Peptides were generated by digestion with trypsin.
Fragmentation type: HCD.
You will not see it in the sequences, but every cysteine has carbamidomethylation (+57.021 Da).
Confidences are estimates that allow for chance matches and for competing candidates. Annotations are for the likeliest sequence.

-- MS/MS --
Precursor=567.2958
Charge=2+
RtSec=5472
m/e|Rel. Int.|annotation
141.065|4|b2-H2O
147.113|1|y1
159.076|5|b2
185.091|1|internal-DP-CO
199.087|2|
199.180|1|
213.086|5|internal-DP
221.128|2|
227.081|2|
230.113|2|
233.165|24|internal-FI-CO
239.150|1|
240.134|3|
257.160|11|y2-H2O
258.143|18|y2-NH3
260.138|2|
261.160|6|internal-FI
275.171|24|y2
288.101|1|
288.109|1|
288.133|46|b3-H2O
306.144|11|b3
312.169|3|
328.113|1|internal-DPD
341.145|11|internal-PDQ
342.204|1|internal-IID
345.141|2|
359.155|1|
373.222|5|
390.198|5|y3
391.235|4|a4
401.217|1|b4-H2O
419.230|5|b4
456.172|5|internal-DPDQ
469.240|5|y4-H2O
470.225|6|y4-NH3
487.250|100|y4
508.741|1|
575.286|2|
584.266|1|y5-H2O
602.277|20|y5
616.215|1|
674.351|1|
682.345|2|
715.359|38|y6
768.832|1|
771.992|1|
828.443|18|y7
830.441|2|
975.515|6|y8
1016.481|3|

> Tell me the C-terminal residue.
K (lysine).

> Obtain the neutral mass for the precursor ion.
1132.577 Da, where the mass equals 2 times (m/z − 1.00728).

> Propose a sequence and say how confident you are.
1. GTFIIDPDQK (almost certain)

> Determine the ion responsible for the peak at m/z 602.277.
Ion: y5. m/z: 602.277. Corresponds to the last 5 residues (DPDQK), charge 1+.